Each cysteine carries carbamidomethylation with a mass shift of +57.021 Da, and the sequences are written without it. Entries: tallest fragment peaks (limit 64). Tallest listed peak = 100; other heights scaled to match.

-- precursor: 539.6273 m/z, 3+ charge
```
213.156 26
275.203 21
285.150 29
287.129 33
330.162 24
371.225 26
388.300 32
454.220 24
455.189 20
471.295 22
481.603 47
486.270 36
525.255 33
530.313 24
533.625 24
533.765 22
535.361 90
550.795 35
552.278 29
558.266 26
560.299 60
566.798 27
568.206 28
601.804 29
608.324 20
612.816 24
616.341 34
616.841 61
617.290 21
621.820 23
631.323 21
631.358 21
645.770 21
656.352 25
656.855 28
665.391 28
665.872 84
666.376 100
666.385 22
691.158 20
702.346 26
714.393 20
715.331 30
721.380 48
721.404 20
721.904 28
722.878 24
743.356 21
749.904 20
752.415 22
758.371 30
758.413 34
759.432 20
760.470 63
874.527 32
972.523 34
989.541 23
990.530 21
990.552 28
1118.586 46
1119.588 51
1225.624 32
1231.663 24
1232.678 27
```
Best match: TGQVIEDNPQFLKK (confidence 99%)
Elemental formula: C72H117N19O23 | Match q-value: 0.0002 | Species: Candidatus Lokiarchaeum | Measured neutral mass: 1615.860 Da
Annotated peaks: 275.203 = y2, 455.189 = internal DNPQ, 486.270 = y8-H2O++, 533.625 = precursor-H2O+++, 535.361 = y4, 550.795 = y9-H2O++, 616.341 = y10++, 665.872 = y11++, 666.376 = y11++ 13C, 721.380 = y12-NH3++, 743.356 = b7, 749.904 = y13-NH3++, 758.413 = y13++, 760.470 = y6, 972.523 = y8-NH3, 989.541 = y8, 990.552 = y8 13C, 1118.586 = y9, 1119.588 = y9 13C, 1231.663 = y10

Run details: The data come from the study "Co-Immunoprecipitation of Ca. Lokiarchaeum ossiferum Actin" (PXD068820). Derived from Candidatus Lokiarchaeum ossiferum. The sample: material: formaldehyde-crosslinked cell lysate; treatment: IgG beads (control); extract: immunoprecipitation, on-bead digest. The proteins underwent trypsin digestion. Data were collected on timsTOF HT.